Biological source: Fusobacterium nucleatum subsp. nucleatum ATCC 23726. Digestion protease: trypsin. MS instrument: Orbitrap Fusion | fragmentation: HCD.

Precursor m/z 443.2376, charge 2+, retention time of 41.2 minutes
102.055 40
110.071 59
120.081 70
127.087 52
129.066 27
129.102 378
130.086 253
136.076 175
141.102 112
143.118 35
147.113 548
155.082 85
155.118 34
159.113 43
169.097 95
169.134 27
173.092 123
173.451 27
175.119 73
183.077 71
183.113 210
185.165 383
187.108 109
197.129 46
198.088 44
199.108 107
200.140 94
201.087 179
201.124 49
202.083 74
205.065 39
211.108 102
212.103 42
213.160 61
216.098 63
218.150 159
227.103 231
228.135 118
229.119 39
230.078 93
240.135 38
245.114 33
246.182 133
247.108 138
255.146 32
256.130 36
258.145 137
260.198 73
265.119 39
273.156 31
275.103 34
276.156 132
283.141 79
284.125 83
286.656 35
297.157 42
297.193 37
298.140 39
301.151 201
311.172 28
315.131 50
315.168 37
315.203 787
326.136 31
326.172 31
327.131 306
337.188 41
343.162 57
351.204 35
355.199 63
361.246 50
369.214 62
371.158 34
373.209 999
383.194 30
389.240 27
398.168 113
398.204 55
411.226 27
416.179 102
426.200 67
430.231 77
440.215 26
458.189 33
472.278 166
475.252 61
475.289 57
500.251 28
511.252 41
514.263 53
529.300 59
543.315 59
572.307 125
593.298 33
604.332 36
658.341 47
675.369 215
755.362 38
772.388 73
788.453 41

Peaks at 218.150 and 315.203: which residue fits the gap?
The gap amounts to 97.053; the matching residue is proline (P) at residue mass 97.053.

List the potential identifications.
1) INDLDPAK (prob. 0.99)

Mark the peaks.
315.203: y3 | 147.113: y1 | 129.102: y1-H2O | 130.086: y1-NH3 | 218.150: y2 | 228.135: b2 | 211.108: b2-NH3 | 200.140: a2 | 284.125: internal DPA | 430.231: y4 | 772.388: y7 | 543.315: y5 | 343.162: b3 | 201.124: y2-NH3 | 658.341: y6 | 755.362: y7-NH3 | 315.168: a3 | 297.193: y3-H2O | 458.189: internal NDLD | 326.172: internal LDP | 326.136: b3-NH3